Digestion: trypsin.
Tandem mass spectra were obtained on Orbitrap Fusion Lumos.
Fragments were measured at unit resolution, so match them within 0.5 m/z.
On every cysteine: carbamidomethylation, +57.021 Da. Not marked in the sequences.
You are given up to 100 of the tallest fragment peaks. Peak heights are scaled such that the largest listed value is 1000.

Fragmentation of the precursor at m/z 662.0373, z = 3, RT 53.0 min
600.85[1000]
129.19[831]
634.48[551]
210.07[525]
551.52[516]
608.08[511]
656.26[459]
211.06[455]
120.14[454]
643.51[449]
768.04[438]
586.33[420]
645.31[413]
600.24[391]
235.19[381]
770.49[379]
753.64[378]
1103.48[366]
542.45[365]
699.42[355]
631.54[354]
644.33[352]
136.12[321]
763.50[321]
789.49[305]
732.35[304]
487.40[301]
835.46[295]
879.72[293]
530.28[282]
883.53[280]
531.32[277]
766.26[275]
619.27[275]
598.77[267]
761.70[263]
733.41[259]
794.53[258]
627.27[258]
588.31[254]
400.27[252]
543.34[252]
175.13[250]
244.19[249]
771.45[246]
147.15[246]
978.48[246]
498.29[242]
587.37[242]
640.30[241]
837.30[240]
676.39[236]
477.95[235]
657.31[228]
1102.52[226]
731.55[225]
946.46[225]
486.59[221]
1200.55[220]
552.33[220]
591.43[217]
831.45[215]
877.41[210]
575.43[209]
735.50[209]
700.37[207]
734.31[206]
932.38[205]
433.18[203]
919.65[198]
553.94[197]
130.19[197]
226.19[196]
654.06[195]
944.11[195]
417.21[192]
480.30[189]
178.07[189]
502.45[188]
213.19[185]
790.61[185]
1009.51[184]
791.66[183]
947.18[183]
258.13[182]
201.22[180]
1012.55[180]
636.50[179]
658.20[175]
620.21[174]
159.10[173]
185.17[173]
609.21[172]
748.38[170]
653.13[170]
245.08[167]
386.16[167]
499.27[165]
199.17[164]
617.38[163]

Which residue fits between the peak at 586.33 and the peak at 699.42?
The match is leucine or isoleucine (L/I): gap 113.09, residue mass 113.08.

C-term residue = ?
Residue: arginine (R).

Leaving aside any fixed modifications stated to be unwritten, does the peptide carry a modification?
Negative.

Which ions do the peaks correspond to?
y1	175.13
y4	400.27
y6	586.33
y7	699.42
y8	770.49
y9	883.53
y10	1012.55
y11++	575.43
y16++	879.72
b4	480.30
b7	835.46
b9++	551.52
b10++	608.08
b11++	643.51
b9-H2O++	542.45
b11-H2O++	634.48
a2	199.17
parent-H2O+++	656.26
y7 iso1	700.37
y8 iso1	771.45

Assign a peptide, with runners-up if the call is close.
EPPRELLHELALSVPGAR (99%)